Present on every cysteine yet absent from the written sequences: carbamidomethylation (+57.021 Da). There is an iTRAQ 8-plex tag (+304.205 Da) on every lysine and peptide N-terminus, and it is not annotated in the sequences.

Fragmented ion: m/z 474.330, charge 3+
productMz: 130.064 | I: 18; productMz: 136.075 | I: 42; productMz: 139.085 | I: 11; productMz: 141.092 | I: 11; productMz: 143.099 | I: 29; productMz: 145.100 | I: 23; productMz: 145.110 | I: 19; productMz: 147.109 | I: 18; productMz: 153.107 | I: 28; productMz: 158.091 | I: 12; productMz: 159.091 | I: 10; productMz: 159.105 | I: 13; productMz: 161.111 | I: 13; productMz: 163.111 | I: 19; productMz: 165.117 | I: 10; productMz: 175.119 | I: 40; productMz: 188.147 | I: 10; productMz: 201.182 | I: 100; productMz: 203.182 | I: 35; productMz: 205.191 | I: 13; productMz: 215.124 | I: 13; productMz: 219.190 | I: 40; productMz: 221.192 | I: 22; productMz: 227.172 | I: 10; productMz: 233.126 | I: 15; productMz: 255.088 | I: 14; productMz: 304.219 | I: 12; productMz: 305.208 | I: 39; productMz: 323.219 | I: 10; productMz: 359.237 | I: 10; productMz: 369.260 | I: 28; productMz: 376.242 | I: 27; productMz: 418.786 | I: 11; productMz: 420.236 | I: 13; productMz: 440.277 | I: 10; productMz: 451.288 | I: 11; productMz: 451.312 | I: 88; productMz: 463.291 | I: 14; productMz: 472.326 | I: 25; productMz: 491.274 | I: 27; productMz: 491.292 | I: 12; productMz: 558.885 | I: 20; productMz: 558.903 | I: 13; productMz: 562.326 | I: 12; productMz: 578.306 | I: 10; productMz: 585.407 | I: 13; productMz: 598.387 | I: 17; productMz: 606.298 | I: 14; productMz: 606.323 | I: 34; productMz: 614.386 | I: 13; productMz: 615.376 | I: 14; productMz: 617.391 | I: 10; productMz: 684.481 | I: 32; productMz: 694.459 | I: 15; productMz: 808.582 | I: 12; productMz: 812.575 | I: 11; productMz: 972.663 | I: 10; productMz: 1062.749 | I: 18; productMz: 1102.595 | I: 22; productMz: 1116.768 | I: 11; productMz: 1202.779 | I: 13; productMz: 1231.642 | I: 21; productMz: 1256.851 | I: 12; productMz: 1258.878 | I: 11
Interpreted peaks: 175.119 (y1), 359.237 (y3), 472.326 (y4), 585.407 (y5), 684.481 (y6), 369.260 (b1^2+), 418.786 (b2^2+), 1062.749 (b4), 158.091 (y1-17), 808.582 (a2)
Likeliest peptide: KVIILAR (95%)
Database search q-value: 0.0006

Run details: The specimen is from Arachis hypogaea. Experimental condition: run type: fraction series; material: shell; extract: high-pH reversed-phase peptide fraction; itraq channels: mixed treatment conditions. The digest was prepared with trypsin. The instrument used was TripleTOF 5600.